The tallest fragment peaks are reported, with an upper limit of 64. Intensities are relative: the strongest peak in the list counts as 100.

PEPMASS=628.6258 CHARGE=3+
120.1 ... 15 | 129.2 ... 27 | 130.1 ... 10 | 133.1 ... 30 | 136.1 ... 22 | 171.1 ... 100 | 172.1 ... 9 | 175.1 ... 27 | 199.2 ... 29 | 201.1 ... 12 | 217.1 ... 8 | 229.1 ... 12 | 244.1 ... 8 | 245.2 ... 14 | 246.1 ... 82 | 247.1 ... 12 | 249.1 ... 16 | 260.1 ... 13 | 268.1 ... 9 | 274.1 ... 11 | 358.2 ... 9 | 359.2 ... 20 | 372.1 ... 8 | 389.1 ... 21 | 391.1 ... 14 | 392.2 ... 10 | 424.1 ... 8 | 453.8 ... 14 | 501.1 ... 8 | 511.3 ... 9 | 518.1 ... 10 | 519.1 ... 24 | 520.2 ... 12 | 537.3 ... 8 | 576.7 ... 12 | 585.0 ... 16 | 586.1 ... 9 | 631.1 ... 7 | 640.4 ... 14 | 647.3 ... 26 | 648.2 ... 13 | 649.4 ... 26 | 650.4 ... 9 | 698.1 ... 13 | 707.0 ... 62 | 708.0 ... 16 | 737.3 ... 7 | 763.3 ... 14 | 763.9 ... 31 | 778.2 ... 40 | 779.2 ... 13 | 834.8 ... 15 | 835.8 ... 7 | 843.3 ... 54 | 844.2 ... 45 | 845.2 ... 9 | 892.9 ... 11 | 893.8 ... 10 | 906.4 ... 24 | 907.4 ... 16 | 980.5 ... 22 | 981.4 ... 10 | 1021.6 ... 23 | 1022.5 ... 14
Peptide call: VVC[Carbamidomethyl]IDEFDKMQQTDR
Chance of being right: 0.99
Modifications: carbamidomethylation on C3
Formula: C78H126N22O28S2
Calculated monoisotopic mass: 1882.8553 Da
Mass error: +0.1 ppm
Share of listed intensity explained: 51%
Cleavages seen: 13 of 14
Precursor neutral mass: 1882.856 Da
Ion assignments:
| m/z | ion |
|---|---|
| 120.1 | imm F |
| 171.1 | a2 |
| 175.1 | y1 |
| 199.2 | b2 |
| 260.1 | y4^2 |
| 359.2 | b3 |
| 391.1 | y3 |
| 453.8 | y7^2 |
| 501.1 | y4-H2O |
| 511.3 | y8^2 |
| 519.1 | y4 |
| 585.0 | y9^2 |
| 647.3 | y5 |
| 648.2 | y5+i |
| 649.4 | y10^2 |
| 707.0 | y11^2 |
| 763.3 | y12^2 |
| 778.2 | y6 |
| 779.2 | y6+i |
| 843.3 | y13^2 |
| 892.9 | y14^2 |
| 906.4 | y7 |
| 907.4 | y7+i |
| 1021.6 | y8 |
| 1022.5 | y8+i |

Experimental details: This sample is of Plasmodium berghei anka origin. The sample: strain: ANKA. MS2 resolution: low (0.5 m/z tolerance).